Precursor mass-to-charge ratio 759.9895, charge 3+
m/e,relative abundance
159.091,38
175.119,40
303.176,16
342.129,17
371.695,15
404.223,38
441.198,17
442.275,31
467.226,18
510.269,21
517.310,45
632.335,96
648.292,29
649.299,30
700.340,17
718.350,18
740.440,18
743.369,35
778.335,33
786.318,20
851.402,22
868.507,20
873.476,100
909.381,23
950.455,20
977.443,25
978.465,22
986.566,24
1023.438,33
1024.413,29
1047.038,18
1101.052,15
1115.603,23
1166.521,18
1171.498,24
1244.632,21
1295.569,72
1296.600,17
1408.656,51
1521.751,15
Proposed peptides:
#1 KMEDLTMQMFNMEDDMLR (very likely, 90%)
PTMs: none; Formula: C93H152N24O32S5; Monoisotopic mass: 2276.9608 Da; Mass error: -6.2 ppm; Matched intensity: 18%; Bonds covered: 7 of 17; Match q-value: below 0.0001; Source protein: IKBKB interacting protein (Ikbip, G3I2N0); Location: 293-310; Taxon: Cricetulus griseus; Neutral mass: 2276.947 Da; Residues whose order the peaks leave open: K1-T6, M7-Q8, M9-F10, D14-L17
Matched peaks: y1 175.119, y5 649.299, b6-H2O 700.340, b6 718.350, y6 778.335, y7 909.381, b8 977.443, y8 1023.438

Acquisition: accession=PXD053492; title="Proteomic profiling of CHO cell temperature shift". The sample was taken from Cricetulus griseus. Experimental condition: strain: CHO-K1 (monoclonal antibody producing); material: cells; medium: SFM-II; treatment: 37 °C (no shift). Proteins were digested with trypsin. How were the spectra acquired? On Orbitrap Eclipse, using HCD.